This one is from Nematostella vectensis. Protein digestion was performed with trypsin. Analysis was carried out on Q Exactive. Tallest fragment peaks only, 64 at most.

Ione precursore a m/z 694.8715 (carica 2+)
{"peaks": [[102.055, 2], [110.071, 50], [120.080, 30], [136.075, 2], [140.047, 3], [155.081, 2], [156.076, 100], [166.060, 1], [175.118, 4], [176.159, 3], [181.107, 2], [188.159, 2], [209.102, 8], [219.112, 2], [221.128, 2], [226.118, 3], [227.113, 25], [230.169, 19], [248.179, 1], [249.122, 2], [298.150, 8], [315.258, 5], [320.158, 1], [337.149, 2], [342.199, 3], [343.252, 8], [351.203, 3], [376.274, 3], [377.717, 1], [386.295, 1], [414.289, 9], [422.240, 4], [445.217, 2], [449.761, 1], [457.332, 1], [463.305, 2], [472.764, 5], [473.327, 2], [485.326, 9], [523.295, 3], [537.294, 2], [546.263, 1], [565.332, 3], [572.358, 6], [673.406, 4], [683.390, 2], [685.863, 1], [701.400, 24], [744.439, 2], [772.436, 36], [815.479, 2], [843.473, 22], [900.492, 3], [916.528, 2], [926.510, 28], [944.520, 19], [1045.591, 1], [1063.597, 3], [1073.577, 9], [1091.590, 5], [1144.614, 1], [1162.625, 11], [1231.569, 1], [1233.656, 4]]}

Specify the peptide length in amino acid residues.
Residues: 12.

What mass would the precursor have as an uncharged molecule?
1387.728 Da, the result of (m/z minus 1.00728) times 2.

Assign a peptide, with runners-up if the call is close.
[TMT6plex]-LAASEAATFAAH, high

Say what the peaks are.
156.076 y_1; 227.113 y_2; 298.150 y_3; 445.217 y_4; 546.263 y_5; 343.252 b_1; 414.289 b_2; 485.326 b_3; 572.358 b_4; 701.400 b_5; 772.436 b_6; 843.473 b_7; 944.520 b_8; 1091.590 b_9; 1162.625 b_10; 1233.656 b_11; 209.102 y_2-H2O; 683.390 b_5-H2O; 926.510 b_8-H2O; 1073.577 b_9-H2O; 1144.614 b_10-H2O; 315.258 a_1; 386.295 a_2; 457.332 a_3; 673.406 a_5; 744.439 a_6; 815.479 a_7; 916.528 a_8; 1063.597 a_9; 685.863 precursor-H2O++; 219.112 int(FA); 221.128 int(TF-CO); 249.122 int(TF); 320.158 int(ATF); 102.055 immonium E; 110.071 immonium H; 120.080 immonium F; 230.169 cleaved tag

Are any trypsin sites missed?
It has none.